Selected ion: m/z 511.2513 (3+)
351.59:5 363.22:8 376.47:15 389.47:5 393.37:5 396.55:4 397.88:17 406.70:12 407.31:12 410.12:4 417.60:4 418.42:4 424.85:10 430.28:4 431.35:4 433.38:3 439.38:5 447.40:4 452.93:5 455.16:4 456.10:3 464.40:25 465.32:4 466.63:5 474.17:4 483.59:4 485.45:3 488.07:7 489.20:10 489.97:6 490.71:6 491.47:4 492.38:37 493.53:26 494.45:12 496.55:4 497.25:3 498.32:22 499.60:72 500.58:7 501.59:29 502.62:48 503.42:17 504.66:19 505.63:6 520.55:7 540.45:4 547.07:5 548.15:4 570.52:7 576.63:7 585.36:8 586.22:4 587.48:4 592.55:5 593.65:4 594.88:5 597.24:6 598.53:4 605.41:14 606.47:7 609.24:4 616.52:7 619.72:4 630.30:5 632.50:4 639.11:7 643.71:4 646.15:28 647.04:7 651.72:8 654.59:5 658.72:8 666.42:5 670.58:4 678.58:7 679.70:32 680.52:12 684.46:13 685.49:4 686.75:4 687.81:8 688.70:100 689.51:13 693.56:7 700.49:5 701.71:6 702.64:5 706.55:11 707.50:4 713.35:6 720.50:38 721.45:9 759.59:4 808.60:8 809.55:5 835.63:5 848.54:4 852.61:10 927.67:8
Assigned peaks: y3 = 363.22, b4 = 393.37, b8-H2O²⁺ = 397.88, b8²⁺ = 406.70, y7²⁺ = 424.85, b9²⁺ = 464.40, y4 = 492.38, b5 = 540.45, b11²⁺ = 585.36, y5 = 605.41, y5 isotope = 606.47, b7 = 684.46, b7 isotope = 685.49, y12²⁺ = 688.70, y6 = 720.50, y6 isotope = 721.45, y7 = 848.54
Call: GVVHFGSQDLESEK - secure, 99%
Monoisotopic mass: 1530.7314 Da | Mass error: +0.4 ppm | Share of listed intensity explained: 30% | Cleavages seen: 8 of 13 | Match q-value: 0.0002 | Protein match: Eukaryotic translation initiation factor 3 subunit A (SELMODRAFT_142045, D8QX89) | Position in protein: 504-517 | Measured neutral mass: 1530.732 Da | Order taken from the database: G1-V2, V3-H4, G6-S7, S12-K14

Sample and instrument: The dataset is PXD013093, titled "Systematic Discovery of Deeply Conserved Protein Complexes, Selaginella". The sample is from Selaginella moellendorffii. Conditions of this sample: run type: fraction series; material: green tissue; extract: native protein extract, size exclusion chromatography; fraction: SEC fraction 04. The sample was digested using trypsin. Tandem mass spectra were obtained on Orbitrap Fusion Lumos. Low-resolution MS/MS; allow 0.5 m/z on fragment masses.